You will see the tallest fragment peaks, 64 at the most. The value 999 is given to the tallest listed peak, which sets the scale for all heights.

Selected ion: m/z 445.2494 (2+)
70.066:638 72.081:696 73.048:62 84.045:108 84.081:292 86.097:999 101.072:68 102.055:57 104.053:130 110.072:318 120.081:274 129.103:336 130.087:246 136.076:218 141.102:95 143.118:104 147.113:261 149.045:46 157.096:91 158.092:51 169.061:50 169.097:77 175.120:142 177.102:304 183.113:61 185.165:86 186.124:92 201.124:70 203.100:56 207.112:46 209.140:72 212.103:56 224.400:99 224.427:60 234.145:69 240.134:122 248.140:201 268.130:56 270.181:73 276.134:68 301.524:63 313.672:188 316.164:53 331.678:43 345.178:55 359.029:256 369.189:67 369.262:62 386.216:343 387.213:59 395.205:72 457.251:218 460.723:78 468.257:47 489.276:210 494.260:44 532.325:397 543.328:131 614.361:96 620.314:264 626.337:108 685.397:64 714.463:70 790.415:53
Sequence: VGLYAPGGR
Reliability: 99%
Could also be: none found
Molecular formula: C40H64N12O11; Mass error: +2.8 ppm; Cleavages seen: 6 of 8; Taxon: Streptomyces peucetius; Residues the ladder does not order: P6-G8
Fragment matches:
- immonium P, 70.066
- immonium V, 72.081
- immonium L/I, 86.097
- a(2), 129.103
- immonium Y, 136.076
- AP-28 internal, 141.102
- b(2), 157.096
- y(1)-17, 158.092
- AP internal, 169.097
- y(1), 175.120
- PGG internal, 212.103
- b(3), 270.181
- y(4)-17, 369.189
- y(4), 386.216
- y(5), 457.251
- y(6), 620.314
- y(8), 790.415

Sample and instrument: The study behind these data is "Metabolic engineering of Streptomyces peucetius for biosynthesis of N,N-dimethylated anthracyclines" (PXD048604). Biological source: Streptomyces peucetius subsp. caesius. Proteolytic enzyme: trypsin. Fragmentation by HCD; spectra measured on Q Exactive HF.